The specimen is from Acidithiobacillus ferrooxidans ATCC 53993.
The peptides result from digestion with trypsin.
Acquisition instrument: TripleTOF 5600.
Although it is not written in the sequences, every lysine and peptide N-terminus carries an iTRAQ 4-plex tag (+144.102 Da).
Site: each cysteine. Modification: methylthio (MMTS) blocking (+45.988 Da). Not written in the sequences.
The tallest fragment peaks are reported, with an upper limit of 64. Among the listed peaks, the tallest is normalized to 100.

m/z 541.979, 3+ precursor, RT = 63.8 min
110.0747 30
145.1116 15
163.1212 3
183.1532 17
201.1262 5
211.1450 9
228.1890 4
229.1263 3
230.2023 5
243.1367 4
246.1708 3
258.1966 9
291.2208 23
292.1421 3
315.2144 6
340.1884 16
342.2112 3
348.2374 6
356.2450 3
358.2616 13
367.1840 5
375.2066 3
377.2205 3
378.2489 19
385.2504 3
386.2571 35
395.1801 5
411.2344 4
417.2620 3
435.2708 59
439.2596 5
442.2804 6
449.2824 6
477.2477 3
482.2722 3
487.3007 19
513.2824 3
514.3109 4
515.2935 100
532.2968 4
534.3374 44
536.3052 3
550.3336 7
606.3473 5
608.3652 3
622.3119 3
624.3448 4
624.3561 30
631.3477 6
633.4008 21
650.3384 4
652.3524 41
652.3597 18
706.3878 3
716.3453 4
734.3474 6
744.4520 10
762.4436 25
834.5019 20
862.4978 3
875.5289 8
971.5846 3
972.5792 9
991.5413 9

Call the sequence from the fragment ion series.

At charge 3+, a precursor m/z of 541.979 gives a neutral mass of 1622.915 Da.

y ions read from the C-terminal end; the starting point is water plus a proton (19.018):
y2 378.2489: +359.2311 = possibly K(+144.10) + S (order not shown)
y3 435.2708: +57.0219 = G
y4 534.3374: +99.0666 = V
y5 633.4008: +99.0634 = V
y6 762.4436: +129.0428 = E
y7 875.5289: +113.0853 = L/I
y8 972.5792: +97.0503 = P
From the final y ion to the whole peptide (MH+): 651.34 = residues not identified by this step

b series | from N-terminus | start H+ (1.007):
b1 258.1966: +257.1893 = L/I with the terminal +144.10
b2 315.2144: +57.0178 = G
b3 386.2571: +71.0427 = A
b4 515.2935: +129.0364 = E
b5 652.3524: +137.0589 = H
b7 862.4978: +210.1454 = possibly L/I + P (order not shown)
b8 991.5413: +129.0435 = E

Sequence with mass gaps: LGAEHPLEVVG<gap 359.2311>. I and L are not distinguished.

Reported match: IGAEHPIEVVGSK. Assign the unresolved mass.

359.2311 = SK(itraq4) (calculated 359.229)
Peptide mass: 1622.924 Da (calculated).

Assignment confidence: 99%
Assigned peaks: 515.29: b4; 435.27: y3; 534.34: y4; 652.35: b5; 386.26: b3; 624.36: a5; 762.44: y6; 633.40: y5; 487.30: a4; 378.25: y2; 340.19: int. PIE; 358.26: a3; 744.45: y6-H2O; 991.54: b8; 211.15: int. PI; 258.20: b1; 972.58: y8; 875.53: y7; 315.21: b2; 230.20: a1; 862.50: b7; 417.26: y3-H2O; 477.25: int. EHPI; 375.21: b6++; 536.31: precursor-NH3+++